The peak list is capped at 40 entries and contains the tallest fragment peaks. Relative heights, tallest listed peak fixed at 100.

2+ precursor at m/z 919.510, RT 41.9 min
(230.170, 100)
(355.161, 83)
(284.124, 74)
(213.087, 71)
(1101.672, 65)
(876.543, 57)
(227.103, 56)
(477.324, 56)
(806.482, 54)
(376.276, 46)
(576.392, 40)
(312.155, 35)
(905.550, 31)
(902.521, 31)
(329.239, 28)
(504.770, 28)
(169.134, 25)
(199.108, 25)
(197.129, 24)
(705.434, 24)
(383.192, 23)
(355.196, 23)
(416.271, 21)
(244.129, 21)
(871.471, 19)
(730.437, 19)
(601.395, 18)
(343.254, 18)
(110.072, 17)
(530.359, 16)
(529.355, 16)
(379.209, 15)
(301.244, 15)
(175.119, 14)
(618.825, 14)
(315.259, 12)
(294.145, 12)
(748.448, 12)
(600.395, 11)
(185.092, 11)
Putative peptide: VPDAPEQPVVTEVTK[+229.1629]
Match probability: 99%
Theoretical neutral mass: 1837.0036 Da | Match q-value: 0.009 | Residues the ladder does not order: V1-P2, P5-Q7, P8-V9
Peak labels:
(230.170, 100) "tag ion"
(355.161, 83) "internal PEQ"
(284.124, 74) "internal PDA"
(213.087, 71) "unknown"
(1101.672, 65) "y8"
(876.543, 57) "unknown"
(227.103, 56) "unknown"
(477.324, 56) "y2"
(806.482, 54) "y5"
(376.276, 46) "y1"
(576.392, 40) "y3"
(312.155, 35) "b3"
(905.550, 31) "y6"
(902.521, 31) "unknown"
(329.239, 28) "unknown"
(504.770, 28) "unknown"
(169.134, 25) "a2"
(199.108, 25) "unknown"
(197.129, 24) "b2"
(705.434, 24) "y4"
(383.192, 23) "b4"
(355.196, 23) "a4"
(416.271, 21) "unknown"
(244.129, 21) "unknown"
(871.471, 19) "unknown"
(730.437, 19) "unknown"
(601.395, 18) "unknown"
(343.254, 18) "unknown"
(110.072, 17) "unknown"
(530.359, 16) "unknown"
(529.355, 16) "unknown"
(379.209, 15) "unknown"
(301.244, 15) "unknown"
(175.119, 14) "unknown"
(618.825, 14) "unknown"
(315.259, 12) "unknown"
(294.145, 12) "b3-H2O"
(748.448, 12) "unknown"
(600.395, 11) "unknown"
(185.092, 11) "unknown"

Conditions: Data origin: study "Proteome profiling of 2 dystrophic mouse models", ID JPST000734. Origin (species): Mus musculus. Recorded for this sample: strain: C57BL/6 background; material: tibialis anterior muscle; health: mixed: healthy and Duchenne muscular dystrophy models; time: 16 weeks of age; multiplexed genotypes: wild type, mdx, mdx52 (3 mice each); fraction: IEF fraction 22. Digestion of the proteins employed trypsin. Fragmentation: HCD; instrument: Q Exactive.